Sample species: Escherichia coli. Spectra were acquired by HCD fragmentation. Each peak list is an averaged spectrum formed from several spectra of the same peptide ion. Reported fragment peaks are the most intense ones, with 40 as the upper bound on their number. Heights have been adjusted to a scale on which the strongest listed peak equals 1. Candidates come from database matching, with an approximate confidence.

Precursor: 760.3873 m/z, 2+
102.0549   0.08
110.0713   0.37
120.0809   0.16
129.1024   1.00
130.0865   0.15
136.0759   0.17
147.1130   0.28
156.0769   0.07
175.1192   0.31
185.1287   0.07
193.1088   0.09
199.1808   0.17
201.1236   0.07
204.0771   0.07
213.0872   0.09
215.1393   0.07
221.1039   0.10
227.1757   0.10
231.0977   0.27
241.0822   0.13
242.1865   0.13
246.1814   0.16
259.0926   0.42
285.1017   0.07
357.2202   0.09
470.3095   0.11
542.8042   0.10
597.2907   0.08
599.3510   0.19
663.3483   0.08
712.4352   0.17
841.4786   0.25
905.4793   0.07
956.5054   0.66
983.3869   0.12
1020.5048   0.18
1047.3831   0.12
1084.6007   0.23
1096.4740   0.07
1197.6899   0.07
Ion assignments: 175.1192: y1; 663.3483: y5; 905.4793: y7; 1020.5048: y8; 259.0926: b2; 357.2202: y3-CH4SO; 470.3095: y4-CH4SO; 599.3510: y5-CH4SO; 712.4352: y6-CH4SO; 841.4786: y7-CH4SO; 956.5054: y8-CH4SO; 1084.6007: y9-CH4SO; 1197.6899: y10-CH4SO; 241.0822: b2-H2O; 597.2907: b5-H2O; 102.0549: a1; 231.0977: a2
Peptide: EELKDELEIVM(ox)R - 90%
Chemical formula: C64H110N16O24S | Monoisotopic mass: 1518.7600 Da | Backbone bonds with an ion: 5 of 11 | From protein: Phospho-2-dehydro-3-deoxyheptonate aldolase, Phe-sensitive (aroG, P0AB91) | Protein's organism: Escherichia coli | Residues the ladder does not order: L3-K4, E6-L7, E8-M11